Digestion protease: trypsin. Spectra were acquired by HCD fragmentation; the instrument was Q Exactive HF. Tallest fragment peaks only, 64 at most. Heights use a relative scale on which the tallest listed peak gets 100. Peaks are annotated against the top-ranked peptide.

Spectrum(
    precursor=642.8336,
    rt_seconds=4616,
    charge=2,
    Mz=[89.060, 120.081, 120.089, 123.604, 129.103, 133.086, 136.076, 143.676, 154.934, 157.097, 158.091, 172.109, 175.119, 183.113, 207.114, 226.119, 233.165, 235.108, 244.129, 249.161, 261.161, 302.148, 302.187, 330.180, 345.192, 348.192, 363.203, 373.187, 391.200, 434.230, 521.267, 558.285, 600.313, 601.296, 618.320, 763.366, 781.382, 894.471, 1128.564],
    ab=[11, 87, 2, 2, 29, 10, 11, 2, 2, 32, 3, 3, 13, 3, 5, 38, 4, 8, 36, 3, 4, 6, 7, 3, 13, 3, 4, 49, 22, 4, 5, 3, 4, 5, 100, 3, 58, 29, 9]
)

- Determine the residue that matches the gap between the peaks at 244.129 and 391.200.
  Observed 147.071, residue mass 147.068, matched to phenylalanine (F).

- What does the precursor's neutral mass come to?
  Neutral mass = 2 × (m/z − 1.00728) = 1283.653 Da.

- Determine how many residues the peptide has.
  It has 11 residues.

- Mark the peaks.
  175.119 y1+ +R; 434.230 y4+ +TTG; 521.267 y5+ +S; 618.320 y6+ +P; 781.382 y7+ +Y; 894.471 y8+ +L; 1128.564 y10+ +SF; 157.097 b1+ +(+43.01)-L; 244.129 b2+ +S; 391.200 b3+ +F; 158.091 y1-NH3+; 600.313 y6-H2O+; 601.296 y6-NH3+; 763.366 y7-H2O+; 226.119 b2-H2O+; 373.187 b3-H2O+; 129.103 a1+; 363.203 a3+; 207.114 int SF-CO; 233.165 int FL-CO; 235.108 int SF; 261.161 int FL; 330.180 int SFL-H2O; 348.192 int SFL; 120.081 imm F; 136.076 imm Y

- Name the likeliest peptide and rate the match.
  (+43.01)-LSFLYPSTTGR
Estimated confidence: fairly high, 90%
Other possibilities: none

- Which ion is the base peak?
  It is y6+ at m/z 618.320: the last 6 residues (PSTTGR), charge 1+.

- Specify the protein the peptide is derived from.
  1-Cys peroxiredoxin PER1 (PER1, O04005), residues 135 to 145; it is shared, with other genes numbering 1.